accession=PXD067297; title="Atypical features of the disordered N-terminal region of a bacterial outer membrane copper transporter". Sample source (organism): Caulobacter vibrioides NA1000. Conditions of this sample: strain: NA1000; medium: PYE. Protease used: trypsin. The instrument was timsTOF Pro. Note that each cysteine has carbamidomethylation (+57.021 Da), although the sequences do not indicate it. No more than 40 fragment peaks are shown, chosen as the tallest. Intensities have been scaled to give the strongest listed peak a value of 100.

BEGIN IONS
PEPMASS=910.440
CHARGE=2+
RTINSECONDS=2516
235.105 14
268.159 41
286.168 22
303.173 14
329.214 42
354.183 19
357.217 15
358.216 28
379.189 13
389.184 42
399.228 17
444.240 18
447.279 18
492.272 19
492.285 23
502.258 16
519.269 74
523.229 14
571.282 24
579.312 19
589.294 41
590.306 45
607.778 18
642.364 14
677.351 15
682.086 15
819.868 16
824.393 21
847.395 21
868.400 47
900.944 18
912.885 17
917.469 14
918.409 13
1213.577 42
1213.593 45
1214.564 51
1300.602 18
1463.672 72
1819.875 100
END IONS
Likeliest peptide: ATIAYSPTFGYELCAR, 90%
Formula: C82H122N20O25S
Calculated monoisotopic mass: 1818.8611 Da
Explained intensity: 39%
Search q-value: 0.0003
Source protein: Putative acyl-CoA synthetase CCNA_01223 (CCNA_01223, A0A0H3C605)
Residues: 270-285
Observed mass: 1818.865 Da
Order not shown by the fragments: A1-T2, I3-A4, P7-F9, G10-E12, L13-R16
Explained peaks:
519.269  y4
868.400  y7
1213.577  y10
1300.602  y11
1463.672  y12
824.393  y14^2
357.217  b4
502.258  b5-H2O
589.294  b6-H2O
1819.875  precursor